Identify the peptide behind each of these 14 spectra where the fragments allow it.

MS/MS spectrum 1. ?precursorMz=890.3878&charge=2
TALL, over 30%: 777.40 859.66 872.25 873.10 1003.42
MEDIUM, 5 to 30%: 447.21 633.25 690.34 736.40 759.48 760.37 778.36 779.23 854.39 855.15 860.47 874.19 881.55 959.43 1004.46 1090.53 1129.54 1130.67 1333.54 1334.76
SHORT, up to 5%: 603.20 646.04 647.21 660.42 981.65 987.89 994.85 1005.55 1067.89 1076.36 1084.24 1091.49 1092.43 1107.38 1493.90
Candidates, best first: not identified

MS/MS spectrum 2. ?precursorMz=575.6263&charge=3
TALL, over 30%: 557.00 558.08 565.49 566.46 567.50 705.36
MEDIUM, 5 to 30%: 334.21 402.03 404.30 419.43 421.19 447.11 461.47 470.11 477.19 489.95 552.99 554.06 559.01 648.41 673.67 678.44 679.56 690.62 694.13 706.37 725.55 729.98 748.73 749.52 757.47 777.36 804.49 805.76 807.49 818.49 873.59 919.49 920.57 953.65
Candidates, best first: no confident match

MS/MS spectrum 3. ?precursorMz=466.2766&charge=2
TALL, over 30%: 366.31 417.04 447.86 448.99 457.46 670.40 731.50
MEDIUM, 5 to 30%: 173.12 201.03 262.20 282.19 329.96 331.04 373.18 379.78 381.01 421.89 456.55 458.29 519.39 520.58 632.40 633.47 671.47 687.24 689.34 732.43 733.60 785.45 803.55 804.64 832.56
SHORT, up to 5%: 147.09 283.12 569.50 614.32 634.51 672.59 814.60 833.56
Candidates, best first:
  VTVLKEDK [probable]
Bond coverage: 6 of 7
Annotation: 147.09 is y1 +K; 262.20 is y2 +D; 519.39 is y4 +KE; 632.40 is y5 +L; 731.50 is y6 +V; 366.31 is y6++; 832.56 is y7 +T; 417.04 is y7++; 201.03 is b2 +VT; 670.40 is b6; 785.45 is b7 +D; 373.18 is y3-H2O; 614.32 is y5-H2O; 814.60 is y7-H2O; 282.19 is b3-H2O; 173.12 is a2; 457.46 is precursor-H2O++; 520.58 is y4 isotope; 671.47 is b6 isotope; 732.43 is y6 isotope; 833.56 is y7 isotope

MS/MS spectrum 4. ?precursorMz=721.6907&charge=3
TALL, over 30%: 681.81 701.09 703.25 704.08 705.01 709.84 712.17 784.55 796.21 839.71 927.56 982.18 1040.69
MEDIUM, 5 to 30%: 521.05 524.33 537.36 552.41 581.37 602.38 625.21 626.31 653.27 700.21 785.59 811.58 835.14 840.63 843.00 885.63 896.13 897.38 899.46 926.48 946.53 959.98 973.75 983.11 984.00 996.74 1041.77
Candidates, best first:
  LSATISPC(+57.02)HVTVLMESFDR [secure]
Bond coverage: 9 of 18
Annotation: 524.33 is y4; 653.27 is y5 +E; 784.55 is y6 +M; 996.74 is y8 +VL; 796.21 is y13++; 839.71 is y14++ +S; 896.13 is y15++ +I; 946.53 is y16++ +T; 982.18 is y17++ +A; 811.58 is b15-H2O++; 785.59 is y6 isotope

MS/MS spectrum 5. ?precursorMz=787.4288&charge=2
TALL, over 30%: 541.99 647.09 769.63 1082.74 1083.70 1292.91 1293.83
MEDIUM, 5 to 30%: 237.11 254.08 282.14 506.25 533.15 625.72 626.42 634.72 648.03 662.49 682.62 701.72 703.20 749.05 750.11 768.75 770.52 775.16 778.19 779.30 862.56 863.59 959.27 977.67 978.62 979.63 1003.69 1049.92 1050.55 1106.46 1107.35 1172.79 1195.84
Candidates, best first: unidentified

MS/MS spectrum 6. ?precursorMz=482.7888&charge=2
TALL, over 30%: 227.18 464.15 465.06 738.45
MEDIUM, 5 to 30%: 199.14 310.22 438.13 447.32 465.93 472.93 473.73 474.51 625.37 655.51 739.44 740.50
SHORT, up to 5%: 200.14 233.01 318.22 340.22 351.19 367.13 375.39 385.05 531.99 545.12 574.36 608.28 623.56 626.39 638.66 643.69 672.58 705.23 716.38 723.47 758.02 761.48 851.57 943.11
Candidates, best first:
  LILSLDYK [favoured]
Annotation: 310.22 is y2 +YK; 625.37 is y5 +SLD; 738.45 is y6 +L; 851.57 is y7 +I; 227.18 is b2 +LI; 340.22 is b3 +L; 655.51 is b6 +SLD; 608.28 is y5-NH3; 199.14 is a2; 626.39 is y5 isotope; 739.44 is y6 isotope

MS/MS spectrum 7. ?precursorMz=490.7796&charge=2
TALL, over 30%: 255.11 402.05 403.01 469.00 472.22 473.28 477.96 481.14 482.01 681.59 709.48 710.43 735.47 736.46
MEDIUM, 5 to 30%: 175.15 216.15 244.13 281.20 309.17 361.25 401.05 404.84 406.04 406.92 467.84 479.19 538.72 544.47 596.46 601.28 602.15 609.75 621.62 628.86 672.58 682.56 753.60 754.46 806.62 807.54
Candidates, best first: no peptide assigned

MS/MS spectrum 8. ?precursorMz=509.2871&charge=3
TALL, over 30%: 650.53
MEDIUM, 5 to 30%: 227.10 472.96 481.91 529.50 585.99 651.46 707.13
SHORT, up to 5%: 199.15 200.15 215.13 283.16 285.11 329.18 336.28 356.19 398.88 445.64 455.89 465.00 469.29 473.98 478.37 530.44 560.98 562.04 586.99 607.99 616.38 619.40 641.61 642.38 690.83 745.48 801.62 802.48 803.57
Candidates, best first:
  LIEIFNPQNKPGR [probable]
Bond coverage: 7 of 12
Annotation: 398.88 is y7++; 455.89 is y8++ +N; 529.50 is y9++ +F; 585.99 is y10++ +I; 650.53 is y11++ +E; 707.13 is y12++ +I; 227.10 is b2 +LI; 356.19 is b3 +E; 469.29 is b4 +I; 478.37 is b8++; 199.15 is a2

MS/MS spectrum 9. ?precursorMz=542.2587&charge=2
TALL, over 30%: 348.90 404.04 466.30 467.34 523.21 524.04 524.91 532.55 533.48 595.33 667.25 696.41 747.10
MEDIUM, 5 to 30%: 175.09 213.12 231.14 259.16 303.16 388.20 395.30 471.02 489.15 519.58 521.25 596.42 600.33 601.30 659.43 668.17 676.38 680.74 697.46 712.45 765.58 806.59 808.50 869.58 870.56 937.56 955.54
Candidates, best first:
  (-17.03)-QFETEYRK [probable]
Bond coverage: 6 of 7
Annotation: 303.16 is y2 +RK; 466.30 is y3 +Y; 595.33 is y4 +E; 696.41 is y5 +T; 348.90 is y5++; 259.16 is b2 +(-17.03)-QF; 388.20 is b3 +E; 489.15 is b4 +T; 937.56 is b7 +EYR; 955.54 is y7-NH3; 600.33 is b5-H2O; 601.30 is b5-NH3; 231.14 is a2; 533.48 is precursor-H2O++; 467.34 is y3 isotope; 596.42 is y4 isotope; 697.46 is y5 isotope

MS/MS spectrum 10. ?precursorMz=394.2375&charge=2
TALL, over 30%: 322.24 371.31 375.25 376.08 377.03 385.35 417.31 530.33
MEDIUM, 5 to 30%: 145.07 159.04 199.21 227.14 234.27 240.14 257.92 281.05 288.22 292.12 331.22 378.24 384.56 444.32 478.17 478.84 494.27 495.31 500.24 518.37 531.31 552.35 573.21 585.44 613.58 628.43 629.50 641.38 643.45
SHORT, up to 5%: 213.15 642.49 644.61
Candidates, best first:
  GSILELR [favoured]
Annotation: 288.22 is y2 +LR; 417.31 is y3 +E; 530.33 is y4 +L; 643.45 is y5 +I; 322.24 is y5++; 145.07 is b2 +GS; 371.31 is b4 +IL; 500.24 is b5 +E; 240.14 is b3-H2O; 385.35 is precursor-H2O++; 531.31 is y4 isotope; 644.61 is y5 isotope

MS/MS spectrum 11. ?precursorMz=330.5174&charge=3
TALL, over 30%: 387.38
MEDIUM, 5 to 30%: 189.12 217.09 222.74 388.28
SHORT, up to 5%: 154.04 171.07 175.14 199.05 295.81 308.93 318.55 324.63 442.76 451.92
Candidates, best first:
  SETDILRR [probable]
Bond coverage: 2 of 7
Annotation: 222.74 is y3++ +LRR; 387.38 is y6++ +TDI; 189.12 is a2; 217.09 is b2 or b4++; 324.63 is precursor-H2O+++

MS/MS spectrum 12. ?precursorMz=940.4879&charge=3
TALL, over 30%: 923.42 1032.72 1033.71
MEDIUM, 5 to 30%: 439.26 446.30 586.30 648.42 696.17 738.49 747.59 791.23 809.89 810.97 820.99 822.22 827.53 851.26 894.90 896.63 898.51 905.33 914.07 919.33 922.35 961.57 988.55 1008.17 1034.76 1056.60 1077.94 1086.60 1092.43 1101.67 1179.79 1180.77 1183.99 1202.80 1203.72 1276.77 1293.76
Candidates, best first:
  AAAAGGITTLIDM(+15.99)PLNNFPSTVSAETLK [probable]
Bond coverage: 7 of 27
Annotation: 648.42 is y6; 747.59 is y7 +V; 1032.72 is y10 +PST; 1179.79 is y11 +F; 1293.76 is y12 +N; 809.89 is y15++ +PLN; 827.53 is b10; 1202.80 is b13 +IDM(+15.99); 820.99 is b17++; 894.90 is b18++ +F; 1086.60 is b22++; 1276.77 is y12-NH3; 1033.71 is y10 isotope; 1180.77 is y11 isotope; 1203.72 is b13 isotope

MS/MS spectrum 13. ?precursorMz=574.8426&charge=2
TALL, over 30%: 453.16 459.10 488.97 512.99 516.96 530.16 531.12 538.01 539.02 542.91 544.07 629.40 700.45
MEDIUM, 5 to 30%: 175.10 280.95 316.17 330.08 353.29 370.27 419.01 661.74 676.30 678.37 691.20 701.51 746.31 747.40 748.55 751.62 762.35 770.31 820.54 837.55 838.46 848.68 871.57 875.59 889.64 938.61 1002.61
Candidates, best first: unidentified

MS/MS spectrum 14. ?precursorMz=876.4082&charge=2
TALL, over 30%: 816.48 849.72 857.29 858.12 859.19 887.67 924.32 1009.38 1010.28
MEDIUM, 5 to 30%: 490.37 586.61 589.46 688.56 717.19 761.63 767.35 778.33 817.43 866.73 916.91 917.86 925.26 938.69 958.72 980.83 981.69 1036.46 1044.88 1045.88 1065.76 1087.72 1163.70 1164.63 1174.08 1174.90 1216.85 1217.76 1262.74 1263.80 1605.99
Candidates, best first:
  YGWEEEAAQVVEDVK [secure]
Bond coverage: 9 of 14
Annotation: 490.37 is y4; 589.46 is y5 +V; 688.56 is y6 +V; 816.48 is y7 +Q; 887.67 is y8 +A; 958.72 is y9 +A; 1087.72 is y10 +E; 1216.85 is y11 +E; 1163.70 is b10; 1262.74 is b11 +V; 1605.99 is b14 +EDV; 817.43 is y7 isotope; 1217.76 is y11 isotope; 1263.80 is b11 isotope

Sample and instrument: The material is from Populus tremula x Populus alba. The proteins were cleaved with trypsin. Acquisition was done on LTQ Orbitrap Velos. Fragment tolerance: 0.5 m/z.